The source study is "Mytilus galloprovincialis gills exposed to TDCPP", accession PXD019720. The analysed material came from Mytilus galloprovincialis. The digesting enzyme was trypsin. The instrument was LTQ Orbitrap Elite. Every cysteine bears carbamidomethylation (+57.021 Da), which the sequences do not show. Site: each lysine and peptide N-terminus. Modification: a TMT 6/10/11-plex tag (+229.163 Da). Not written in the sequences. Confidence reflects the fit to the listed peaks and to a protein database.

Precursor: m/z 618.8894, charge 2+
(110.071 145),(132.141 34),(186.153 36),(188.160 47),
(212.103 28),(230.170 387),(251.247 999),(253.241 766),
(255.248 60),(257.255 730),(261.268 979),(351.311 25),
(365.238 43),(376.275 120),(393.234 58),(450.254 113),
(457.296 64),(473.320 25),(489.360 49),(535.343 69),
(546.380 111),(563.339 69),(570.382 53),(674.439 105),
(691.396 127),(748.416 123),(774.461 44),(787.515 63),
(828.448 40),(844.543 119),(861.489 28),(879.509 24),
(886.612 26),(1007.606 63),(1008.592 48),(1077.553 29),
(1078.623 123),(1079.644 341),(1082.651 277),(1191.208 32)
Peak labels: y1 +K 376.275, y2 +L 489.360, y3 +G 546.380, y4 +Q 674.439, y5 +L 787.515, y6 +G 844.543, b1 +Y 393.234, b2 +G 450.254, b3 +L 563.339, b4 +Q 691.396, b5 +G 748.416, a1 365.238, a3 535.343, cleaved tag 230.170
Best hit: YGLQGLK, probability 0.99
Mods: only the fixed ones
Chemical formula: C52[13C]8H99N11[15N]2O14
Monoisotopic mass: 1235.7644 Da
Precursor error: -0.1 ppm
Neutral mass: 1235.764 Da
Stretches of unproven order: none